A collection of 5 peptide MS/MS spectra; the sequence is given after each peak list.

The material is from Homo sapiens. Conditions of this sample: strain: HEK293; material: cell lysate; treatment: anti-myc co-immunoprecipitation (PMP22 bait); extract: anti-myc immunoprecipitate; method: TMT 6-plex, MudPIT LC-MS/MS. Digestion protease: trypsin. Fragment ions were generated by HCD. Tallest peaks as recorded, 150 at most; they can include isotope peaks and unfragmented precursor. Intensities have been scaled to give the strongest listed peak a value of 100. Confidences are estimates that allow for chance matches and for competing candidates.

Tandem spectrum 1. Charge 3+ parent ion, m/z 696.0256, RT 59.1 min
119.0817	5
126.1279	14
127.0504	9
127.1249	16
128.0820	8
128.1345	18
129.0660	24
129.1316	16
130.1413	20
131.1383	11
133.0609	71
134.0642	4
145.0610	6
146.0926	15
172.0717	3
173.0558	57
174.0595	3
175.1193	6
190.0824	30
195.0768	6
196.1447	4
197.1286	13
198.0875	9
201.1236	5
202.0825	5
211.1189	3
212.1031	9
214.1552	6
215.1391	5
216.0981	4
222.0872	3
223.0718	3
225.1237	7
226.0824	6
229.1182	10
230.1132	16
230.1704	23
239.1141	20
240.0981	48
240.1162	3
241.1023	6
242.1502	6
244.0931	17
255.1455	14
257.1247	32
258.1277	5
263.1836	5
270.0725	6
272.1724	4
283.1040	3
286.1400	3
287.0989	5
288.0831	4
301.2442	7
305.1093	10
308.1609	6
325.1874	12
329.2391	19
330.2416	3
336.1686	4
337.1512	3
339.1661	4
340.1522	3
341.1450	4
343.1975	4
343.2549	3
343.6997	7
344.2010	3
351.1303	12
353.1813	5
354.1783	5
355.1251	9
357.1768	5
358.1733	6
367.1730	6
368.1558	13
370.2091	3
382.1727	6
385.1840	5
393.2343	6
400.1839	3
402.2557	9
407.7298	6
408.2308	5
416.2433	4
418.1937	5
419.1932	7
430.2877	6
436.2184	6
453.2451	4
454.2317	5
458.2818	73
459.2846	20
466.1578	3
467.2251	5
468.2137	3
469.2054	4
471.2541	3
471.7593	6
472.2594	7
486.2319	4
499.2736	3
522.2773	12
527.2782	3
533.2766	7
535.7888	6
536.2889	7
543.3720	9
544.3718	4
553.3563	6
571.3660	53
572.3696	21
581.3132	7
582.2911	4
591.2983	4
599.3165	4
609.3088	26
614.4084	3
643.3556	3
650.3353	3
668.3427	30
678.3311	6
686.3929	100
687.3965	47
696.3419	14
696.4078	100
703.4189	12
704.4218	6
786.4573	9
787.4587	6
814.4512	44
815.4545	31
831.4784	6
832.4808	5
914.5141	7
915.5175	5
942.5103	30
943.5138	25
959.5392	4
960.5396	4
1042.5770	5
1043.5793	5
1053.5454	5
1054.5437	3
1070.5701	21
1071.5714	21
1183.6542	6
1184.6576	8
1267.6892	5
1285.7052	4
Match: (+229.16)-VEIDQQQLTQQQLN(+0.98)GN
ID confidence: firm
Labelled peaks: 133.0609 y1, 190.0824 y2, 305.1093 y3, 418.1937 y4, 329.2391 b1, 458.2818 b2, 571.3660 b3, 686.3929 b4, 814.4512 b5, 942.5103 b6, 1070.5701 b7, 1183.6542 b8, 172.0717 y2-H2O, 173.0558 y2-NH3, 287.0989 y3-H2O, 288.0831 y3-NH3, 400.1839 y4-H2O, 553.3563 b3-H2O, 1053.5454 b7-NH3, 301.2442 a1, 430.2877 a2, 543.3720 a3, 786.4573 a5, 914.5141 a6, 1042.5770 a7, 197.1286 int(LT-H2O), 201.1236 int(ID-CO), 212.1031 int(TQ-H2O), 214.1552 int(QL-CO), 215.1391 int(LT), 216.0981 int(DQ-CO), 229.1182 int(ID), 230.1132 int(TQ), 242.1502 int(QL), 244.0931 int(DQ), 257.1247 int(QQ), 286.1400 int(LN(+0.98)G), 325.1874 int(QLT-H2O), 343.1975 int(QLT), 357.1768 int(IDQ), 358.1733 int(TQQ), 370.2091 int(QQL), 385.1840 int(QQQ), 471.2541 int(QQLT), 486.2319 int(TQQQ), 230.1704 tag ion, 126.1279 reporter ion, 127.1249 reporter ion, 128.1345 reporter ion, 129.1316 reporter ion, 130.1413 reporter ion, 131.1383 reporter ion, 134.0642 y1 isotope, 174.0595 y2-NH3 isotope, 258.1277 int(QQ) isotope, 330.2416 b1 isotope, 459.2846 b2 isotope, 544.3718 a3 isotope, 572.3696 b3 isotope, 687.3965 b4 isotope, 787.4587 a5 isotope, 815.4545 b5 isotope, 915.5175 a6 isotope, 943.5138 b6 isotope, 1043.5793 a7 isotope, 1054.5437 b7-NH3 isotope, 1071.5714 b7 isotope, 1184.6576 b8 isotope

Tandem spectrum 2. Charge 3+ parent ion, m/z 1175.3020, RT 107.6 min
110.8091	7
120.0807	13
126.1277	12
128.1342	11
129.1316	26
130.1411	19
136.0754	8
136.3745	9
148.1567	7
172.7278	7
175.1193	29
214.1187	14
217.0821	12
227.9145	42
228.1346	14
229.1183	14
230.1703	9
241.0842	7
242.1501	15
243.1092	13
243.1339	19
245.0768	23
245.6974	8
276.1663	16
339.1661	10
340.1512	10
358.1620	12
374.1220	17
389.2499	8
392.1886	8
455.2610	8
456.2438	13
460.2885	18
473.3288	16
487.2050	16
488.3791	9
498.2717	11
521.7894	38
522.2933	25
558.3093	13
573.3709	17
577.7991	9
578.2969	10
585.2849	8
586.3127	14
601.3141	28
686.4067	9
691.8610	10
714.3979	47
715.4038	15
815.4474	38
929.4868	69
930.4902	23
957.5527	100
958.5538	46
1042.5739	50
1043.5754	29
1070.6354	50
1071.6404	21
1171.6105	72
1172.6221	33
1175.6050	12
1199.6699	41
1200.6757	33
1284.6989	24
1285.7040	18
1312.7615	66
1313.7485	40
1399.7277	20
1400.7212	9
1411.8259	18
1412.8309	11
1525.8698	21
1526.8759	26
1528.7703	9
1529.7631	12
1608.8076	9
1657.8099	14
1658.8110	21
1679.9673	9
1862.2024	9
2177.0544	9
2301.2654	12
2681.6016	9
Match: (+229.16)-GEGQLTNLELDEEVLQNVLELPTWLAITR picked at isotope +1
ID confidence: firm
Labelled peaks: 175.1193 y1, 276.1663 y2, 389.2499 y3, 460.2885 y4, 573.3709 y5, 957.5527 y8, 1070.6354 y9, 1199.6699 y10, 1312.7615 y11, 1411.8259 y12, 1525.8698 y13, 601.3141 b4, 714.3979 b5, 815.4474 b6, 929.4868 b7, 1042.5739 b8, 1171.6105 b9, 1284.6989 b10, 1399.7277 b11, 1528.7703 b12, 1657.8099 b13, 686.4067 a5, 214.1187 int(NV), 217.0821 int(DE-CO), 228.1346 int(NL), 229.1183 int(LD), 242.1501 int(QL), 243.1092 int(QN), 243.1339 int(LE), 245.0768 int(DE), 340.1512 int(ELD-H2O), 358.1620 int(ELD), 374.1220 int(DEE), 455.2610 int(VLQN), 456.2438 int(NVLE), 487.2050 int(ELDE), 498.2717 int(LPTW), 230.1703 tag ion, 126.1277 reporter ion, 128.1342 reporter ion, 129.1316 reporter ion, 130.1411 reporter ion, 715.4038 b5 isotope, 930.4902 b7 isotope, 958.5538 y8 isotope, 1043.5754 b8 isotope, 1071.6404 y9 isotope, 1172.6221 b9 isotope, 1200.6757 y10 isotope, 1285.7040 b10 isotope, 1400.7212 b11 isotope, 1412.8309 y12 isotope, 1526.8759 y13 isotope, 1529.7631 b12 isotope, 1658.8110 b13 isotope

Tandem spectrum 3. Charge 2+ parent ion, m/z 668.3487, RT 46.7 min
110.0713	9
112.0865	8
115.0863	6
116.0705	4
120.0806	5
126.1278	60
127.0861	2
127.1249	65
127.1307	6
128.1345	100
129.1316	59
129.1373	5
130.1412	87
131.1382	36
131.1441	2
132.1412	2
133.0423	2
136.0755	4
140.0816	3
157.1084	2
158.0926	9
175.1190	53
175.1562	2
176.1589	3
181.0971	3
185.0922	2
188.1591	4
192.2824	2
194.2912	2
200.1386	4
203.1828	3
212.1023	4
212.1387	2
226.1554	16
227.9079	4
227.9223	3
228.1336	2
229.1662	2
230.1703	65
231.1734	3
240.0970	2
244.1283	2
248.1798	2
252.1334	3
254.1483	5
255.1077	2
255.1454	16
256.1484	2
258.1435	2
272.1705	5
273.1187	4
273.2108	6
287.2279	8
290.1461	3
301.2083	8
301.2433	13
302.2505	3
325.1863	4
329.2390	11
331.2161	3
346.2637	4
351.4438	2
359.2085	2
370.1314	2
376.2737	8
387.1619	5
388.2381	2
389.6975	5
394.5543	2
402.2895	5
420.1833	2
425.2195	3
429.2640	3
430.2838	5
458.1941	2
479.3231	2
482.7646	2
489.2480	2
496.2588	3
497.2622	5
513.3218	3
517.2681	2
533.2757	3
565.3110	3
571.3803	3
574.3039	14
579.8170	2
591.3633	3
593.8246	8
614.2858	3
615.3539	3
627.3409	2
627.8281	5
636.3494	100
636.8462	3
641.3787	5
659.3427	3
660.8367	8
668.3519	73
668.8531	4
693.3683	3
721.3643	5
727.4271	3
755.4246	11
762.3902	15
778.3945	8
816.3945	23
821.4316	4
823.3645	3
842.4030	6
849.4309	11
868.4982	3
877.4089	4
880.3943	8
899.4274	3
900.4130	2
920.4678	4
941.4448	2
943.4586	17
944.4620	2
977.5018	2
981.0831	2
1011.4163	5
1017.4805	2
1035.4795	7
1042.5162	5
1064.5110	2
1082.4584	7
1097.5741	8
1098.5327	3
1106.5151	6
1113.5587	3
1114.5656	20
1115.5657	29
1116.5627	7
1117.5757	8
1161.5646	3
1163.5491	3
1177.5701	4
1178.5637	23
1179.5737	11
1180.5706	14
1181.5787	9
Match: (+229.16)-ASADFGAAGSPR
ID confidence: firm
Labelled peaks: 175.1190 y1, 272.1705 y2, 359.2085 y3, 762.3902 y8, 877.4089 y9, 1035.4795 y11, 301.2083 b1, 388.2381 b2, 574.3039 b4, 721.3643 b5, 778.3945 b6, 849.4309 b7, 920.4678 b8, 977.5018 b9, 1064.5110 b10, 1161.5646 b11, 157.1084 y1-H2O, 158.0926 y1-NH3, 255.1454 y2-NH3, 1017.4805 y11-H2O, 273.2108 a1, 821.4316 a7, 659.3427 precursor-H2O++, 112.0865 imm. R-NH3, 120.0806 imm. F, 230.1703 tag ion, 126.1278 reporter ion, 127.1249 reporter ion, 127.1307 reporter ion, 128.1345 reporter ion, 129.1316 reporter ion, 129.1373 reporter ion, 130.1412 reporter ion, 131.1382 reporter ion, 131.1441 reporter ion, 132.1412 reporter ion isotope, 231.1734 tag ion isotope, 256.1484 y2-NH3 isotope

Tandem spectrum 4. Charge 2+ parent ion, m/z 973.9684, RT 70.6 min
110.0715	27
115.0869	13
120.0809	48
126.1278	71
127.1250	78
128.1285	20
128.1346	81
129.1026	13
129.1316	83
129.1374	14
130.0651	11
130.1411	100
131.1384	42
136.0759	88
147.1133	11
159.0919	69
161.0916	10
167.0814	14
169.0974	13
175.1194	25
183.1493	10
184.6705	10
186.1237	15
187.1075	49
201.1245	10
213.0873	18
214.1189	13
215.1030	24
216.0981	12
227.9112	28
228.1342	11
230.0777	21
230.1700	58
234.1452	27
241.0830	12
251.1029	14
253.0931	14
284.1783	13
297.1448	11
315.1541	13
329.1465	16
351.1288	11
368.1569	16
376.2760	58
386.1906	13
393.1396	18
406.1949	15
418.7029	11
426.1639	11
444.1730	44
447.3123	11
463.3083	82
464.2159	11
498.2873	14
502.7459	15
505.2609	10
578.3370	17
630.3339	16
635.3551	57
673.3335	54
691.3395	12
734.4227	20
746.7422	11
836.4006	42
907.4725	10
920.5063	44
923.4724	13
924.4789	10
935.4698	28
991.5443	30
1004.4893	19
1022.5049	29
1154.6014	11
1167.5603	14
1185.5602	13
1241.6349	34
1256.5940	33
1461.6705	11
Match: DVNDYVSYAWVGDSK(+229.16)
ID confidence: firm
Labelled peaks: 376.2760 y1, 463.3083 y2, 578.3370 y3, 635.3551 y4, 734.4227 y5, 920.5063 y6, 991.5443 y7, 1154.6014 y8, 1241.6349 y9, 215.1030 b2, 329.1465 b3, 444.1730 b4, 426.1639 b4-H2O, 187.1075 a2, 186.1237 int(VN-CO), 214.1189 int(VN), 230.0777 int(ND), 251.1029 int(SY), 393.1396 int(NDY), 136.0759 imm. Y, 159.0919 imm. W, 230.1700 tag ion, 126.1278 reporter ion, 127.1250 reporter ion, 128.1285 reporter ion, 128.1346 reporter ion, 129.1316 reporter ion, 129.1374 reporter ion, 130.1411 reporter ion, 131.1384 reporter ion

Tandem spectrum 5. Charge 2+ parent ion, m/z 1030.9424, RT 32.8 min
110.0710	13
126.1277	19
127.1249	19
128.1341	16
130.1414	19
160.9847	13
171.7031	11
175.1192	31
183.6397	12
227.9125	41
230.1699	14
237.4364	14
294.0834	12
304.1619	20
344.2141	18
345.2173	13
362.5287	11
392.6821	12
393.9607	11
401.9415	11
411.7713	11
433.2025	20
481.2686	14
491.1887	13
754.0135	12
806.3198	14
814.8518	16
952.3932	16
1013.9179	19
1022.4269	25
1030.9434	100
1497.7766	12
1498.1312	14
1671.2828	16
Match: (+229.16)-NHSGNDERDEEDEER picked at isotope +1
ID confidence: good
Labelled peaks: 175.1192 y1, 304.1619 y2, 433.2025 y3, 806.3198 y6, 344.2141 b1, 481.2686 b2, 110.0710 imm. H, 230.1699 tag ion, 126.1277 reporter ion, 127.1249 reporter ion, 128.1341 reporter ion, 130.1414 reporter ion